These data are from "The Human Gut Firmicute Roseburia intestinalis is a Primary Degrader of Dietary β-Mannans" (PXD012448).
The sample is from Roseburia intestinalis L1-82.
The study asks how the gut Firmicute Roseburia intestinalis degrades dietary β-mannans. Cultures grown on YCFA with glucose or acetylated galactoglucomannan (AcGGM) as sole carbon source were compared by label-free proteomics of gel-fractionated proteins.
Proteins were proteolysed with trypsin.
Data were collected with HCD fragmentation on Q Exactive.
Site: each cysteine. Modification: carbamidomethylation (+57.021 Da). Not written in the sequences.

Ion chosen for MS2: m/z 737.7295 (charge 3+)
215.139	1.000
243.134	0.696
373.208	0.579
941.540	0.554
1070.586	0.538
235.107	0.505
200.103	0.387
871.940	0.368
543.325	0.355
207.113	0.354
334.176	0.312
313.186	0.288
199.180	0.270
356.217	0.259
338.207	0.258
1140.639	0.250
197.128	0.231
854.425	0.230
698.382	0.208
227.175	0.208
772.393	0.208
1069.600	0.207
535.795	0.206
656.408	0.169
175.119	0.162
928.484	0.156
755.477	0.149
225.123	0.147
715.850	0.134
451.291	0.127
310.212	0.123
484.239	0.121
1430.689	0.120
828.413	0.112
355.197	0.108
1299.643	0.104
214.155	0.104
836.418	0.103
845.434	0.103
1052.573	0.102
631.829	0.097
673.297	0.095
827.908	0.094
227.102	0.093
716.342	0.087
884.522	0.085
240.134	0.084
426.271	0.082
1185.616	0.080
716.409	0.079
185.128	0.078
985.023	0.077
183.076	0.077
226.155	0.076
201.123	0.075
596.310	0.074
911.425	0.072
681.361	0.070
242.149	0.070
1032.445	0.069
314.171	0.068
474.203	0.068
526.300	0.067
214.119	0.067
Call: EILLAQIMNDPKESQKPEK - 99%
Mods: none
Monoisotopic mass: 2210.1617 Da
Precursor mass error: +2.3 ppm
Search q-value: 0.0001
Taxon: Roseburia intestinalis
Neutral mass: 2210.167 Da
Assignments:
mz,ion
185.128,internal-LA
199.180,internal-IL-CO
200.103,internal-AQ
215.139,a2
225.123,b2-H2O
226.155,internal-PK
227.102,internal-PE
227.175,internal-IL
242.149,y4-H2O++
243.134,b2
313.186,internal-LAQ
338.207,b3-H2O
355.197,y3-H2O
356.217,b3
373.208,y3
426.271,internal-LLAQ
451.291,b4-H2O
474.203,internal-IMND
535.795,y9++
698.382,y6-H2O
715.850,y12++
772.393,y13++
827.908,y14-NH3++
828.413,y7-NH3
836.418,y14++
845.434,y7
871.940,y15++
928.484,y16++
985.023,y17++
1052.573,y9-H2O
1070.586,y9
1185.616,y10
1299.643,y11
1430.689,y12